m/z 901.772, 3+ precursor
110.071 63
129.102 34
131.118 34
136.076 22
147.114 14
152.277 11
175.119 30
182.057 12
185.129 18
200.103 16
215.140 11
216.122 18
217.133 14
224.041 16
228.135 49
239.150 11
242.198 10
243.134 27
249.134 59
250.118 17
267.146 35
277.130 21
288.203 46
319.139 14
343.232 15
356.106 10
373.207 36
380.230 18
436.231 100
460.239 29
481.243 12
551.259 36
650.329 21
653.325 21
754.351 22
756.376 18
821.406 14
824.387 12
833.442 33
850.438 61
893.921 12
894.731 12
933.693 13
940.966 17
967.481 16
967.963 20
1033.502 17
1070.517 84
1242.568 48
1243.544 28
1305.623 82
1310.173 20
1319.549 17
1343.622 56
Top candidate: LH[Oxidation]LEEDAGKLTHTGDGYSLVDFNR, 0.75
Observed mass: 2702.294 Da
Annotated peaks:
ion	m/z
Imm-H	110.071
Imm-Y	136.076
y1	175.119
internal-LT	215.140
a2	239.150
internal-LE	243.134
b2-H2O	249.134
b2	267.146
internal-KLT	343.232
y6-H2O++	373.207
b3	380.230
y3	436.231
y4	551.259
y5	650.329
b7	824.387
y7	850.438
y18-NH3++	967.481
y19++	1033.502
y9	1070.517
y11	1242.568
y12	1343.622

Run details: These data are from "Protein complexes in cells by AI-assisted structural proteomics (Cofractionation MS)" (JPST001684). The origin of the sample is Bacillus subtilis subsp. subtilis str. 168. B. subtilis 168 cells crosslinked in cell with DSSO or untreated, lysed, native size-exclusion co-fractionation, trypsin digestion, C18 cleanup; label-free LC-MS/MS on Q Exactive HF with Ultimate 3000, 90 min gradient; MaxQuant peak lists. Recorded for this sample: strain: 168. Proteins were subjected to digestion with trypsin.